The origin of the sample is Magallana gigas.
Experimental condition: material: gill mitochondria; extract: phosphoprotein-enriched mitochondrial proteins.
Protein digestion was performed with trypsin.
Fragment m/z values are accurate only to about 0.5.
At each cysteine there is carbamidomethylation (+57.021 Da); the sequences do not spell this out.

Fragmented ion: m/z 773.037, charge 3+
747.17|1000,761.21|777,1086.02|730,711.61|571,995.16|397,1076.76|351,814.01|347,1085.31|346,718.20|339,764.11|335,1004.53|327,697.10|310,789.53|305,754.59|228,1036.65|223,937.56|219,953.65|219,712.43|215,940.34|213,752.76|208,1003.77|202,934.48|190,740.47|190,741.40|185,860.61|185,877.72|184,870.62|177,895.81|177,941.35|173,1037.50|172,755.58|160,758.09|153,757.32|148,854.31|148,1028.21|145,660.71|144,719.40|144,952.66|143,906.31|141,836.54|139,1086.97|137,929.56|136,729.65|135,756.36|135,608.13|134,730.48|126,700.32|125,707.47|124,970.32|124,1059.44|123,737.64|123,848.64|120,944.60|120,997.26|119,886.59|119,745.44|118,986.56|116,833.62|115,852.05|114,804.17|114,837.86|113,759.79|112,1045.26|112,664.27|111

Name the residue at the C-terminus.
E (glutamate).

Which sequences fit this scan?
  LMTPALIIEYICDKEDTYE (probable)

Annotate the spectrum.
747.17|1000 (unassigned),761.21|777 (unassigned),1086.02|730 (b18++),711.61|571 (unassigned),995.16|397 (unassigned),1076.76|351 (unassigned),814.01|347 (unassigned),1085.31|346 (unassigned),718.20|339 (unassigned),764.11|335 (unassigned),1004.53|327 (unassigned),697.10|310 (unassigned),789.53|305 (y12++),754.59|228 (unassigned),1036.65|223 (unassigned),937.56|219 (unassigned),953.65|219 (b16++),712.43|215 (unassigned),940.34|213 (unassigned),752.76|208 (unassigned),1003.77|202 (unassigned),934.48|190 (unassigned),740.47|190 (b7),741.40|185 (unassigned),860.61|185 (unassigned),877.72|184 (unassigned),870.62|177 (unassigned),895.81|177 (unassigned),941.35|173 (unassigned),1037.50|172 (unassigned),755.58|160 (unassigned),758.09|153 (unassigned),757.32|148 (unassigned),854.31|148 (unassigned),1028.21|145 (unassigned),660.71|144 (unassigned),719.40|144 (unassigned),952.66|143 (unassigned),906.31|141 (unassigned),836.54|139 (unassigned),1086.97|137 (unassigned),929.56|136 (unassigned),729.65|135 (unassigned),756.36|135 (unassigned),608.13|134 (unassigned),730.48|126 (unassigned),700.32|125 (unassigned),707.47|124 (unassigned),970.32|124 (unassigned),1059.44|123 (y8),737.64|123 (unassigned),848.64|120 (unassigned),944.60|120 (unassigned),997.26|119 (unassigned),886.59|119 (unassigned),745.44|118 (unassigned),986.56|116 (y16++),833.62|115 (unassigned),852.05|114 (unassigned),804.17|114 (unassigned),837.86|113 (unassigned),759.79|112 (unassigned),1045.26|112 (unassigned),664.27|111 (unassigned)

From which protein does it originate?
Acyl carrier protein (A0A8W8J9R2), residues 186 to 204 (shared; other genes: 3).